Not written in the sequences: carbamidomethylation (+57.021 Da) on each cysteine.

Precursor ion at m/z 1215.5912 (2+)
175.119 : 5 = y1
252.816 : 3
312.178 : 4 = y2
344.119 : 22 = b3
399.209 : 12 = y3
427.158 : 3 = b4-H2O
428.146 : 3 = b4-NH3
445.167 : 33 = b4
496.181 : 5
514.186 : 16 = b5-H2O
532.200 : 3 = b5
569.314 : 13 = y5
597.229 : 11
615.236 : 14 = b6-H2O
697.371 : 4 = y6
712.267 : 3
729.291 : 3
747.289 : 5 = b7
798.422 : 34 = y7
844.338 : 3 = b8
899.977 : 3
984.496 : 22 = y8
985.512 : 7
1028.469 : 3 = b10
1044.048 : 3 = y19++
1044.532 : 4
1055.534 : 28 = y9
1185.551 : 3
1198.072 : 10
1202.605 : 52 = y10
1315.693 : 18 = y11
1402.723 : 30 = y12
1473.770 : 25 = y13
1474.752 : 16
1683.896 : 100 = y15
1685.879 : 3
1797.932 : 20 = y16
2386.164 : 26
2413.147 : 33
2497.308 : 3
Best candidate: [Carbamyl]-GNETSTNPIASIFAWTQGLSHR
Match confidence: 0.85
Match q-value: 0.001
Protein: Isocitrate dehydrogenase [NADP] (NEMVEDRAFT_v1g205753, A7S2F7)
Protein positions: 304-325
Organism: Nematostella vectensis
Residues whose order the peaks leave open: G1-E3, G18-L19

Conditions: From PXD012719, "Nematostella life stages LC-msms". The sample is from Nematostella vectensis. The study compares proteomes, especially toxin abundances, across life stages of the sea anemone Nematostella vectensis. Unfertilized eggs (4 replicates) were re-run separately from other stages to avoid carry-over of abundant adult toxins, and one adult female sample was re-run for comparability with the earlier dataset. Proteins were subjected to digestion with trypsin. The data come from Q Exactive. Peaks come from MaxQuant's processed lists, in which most multiply charged fragments are given as 1+.